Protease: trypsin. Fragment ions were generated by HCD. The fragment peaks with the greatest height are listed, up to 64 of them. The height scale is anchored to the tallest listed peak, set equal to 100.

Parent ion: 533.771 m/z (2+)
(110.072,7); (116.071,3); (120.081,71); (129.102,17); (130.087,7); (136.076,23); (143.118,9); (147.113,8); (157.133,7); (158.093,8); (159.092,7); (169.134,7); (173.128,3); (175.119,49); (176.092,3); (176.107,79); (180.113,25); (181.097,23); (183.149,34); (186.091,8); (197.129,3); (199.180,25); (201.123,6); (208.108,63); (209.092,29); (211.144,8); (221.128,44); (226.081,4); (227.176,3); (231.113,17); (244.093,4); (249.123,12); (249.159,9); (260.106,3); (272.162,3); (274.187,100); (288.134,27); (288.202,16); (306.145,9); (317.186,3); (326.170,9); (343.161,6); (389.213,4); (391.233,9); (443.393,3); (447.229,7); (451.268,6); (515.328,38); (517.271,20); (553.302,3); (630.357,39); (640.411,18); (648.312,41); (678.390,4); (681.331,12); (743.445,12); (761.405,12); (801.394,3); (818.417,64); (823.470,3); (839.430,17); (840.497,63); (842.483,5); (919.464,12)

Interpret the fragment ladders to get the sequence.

Precursor neutral mass is 1065.527 Da (m/z 533.771, charge state 2+).

For the y series, read from the C-terminus and start from water plus a proton (19.018):
y1 175.119: +156.101 = R
y2 274.187: +99.068 = V
y3 389.213: +115.026 = D
y4 517.271: +128.058 = Q
y5 648.312: +131.041 = M
y7 818.417: +170.105 = a gap that could be A + V, or G + L/I
y8 919.464: +101.047 = T
Spacing between the final y ion and MH+: 147.07 = F

b fragments, read from the N-terminus, starting with one proton (1.007):
b2 249.123: +248.116 = a gap that could be F + T
b3 306.145: +57.022 = G

From b 306.145, y 648.312 and the neutral mass: 113.08 = L/I

The peptide that matches is FTGLMQDVR, with a calculated mass of 1065.528 Da. The steps do not tell L from I, so the letters chosen there are not shown by the ladders.

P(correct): 99%
Peaks accounted for:
120.08 → Imm-F
158.09 → y1-17
175.12 → y1
221.13 → a2
231.11 → b2-18
244.09 → QD internal
249.12 → b2
260.11 → MQ internal
272.16 → TGL internal
274.19 → y2
288.13 → b3-18
306.15 → b3
343.16 → QDV internal
389.21 → y3
517.27 → y4
648.31 → y5
801.39 → y7-17
818.42 → y7
919.46 → y8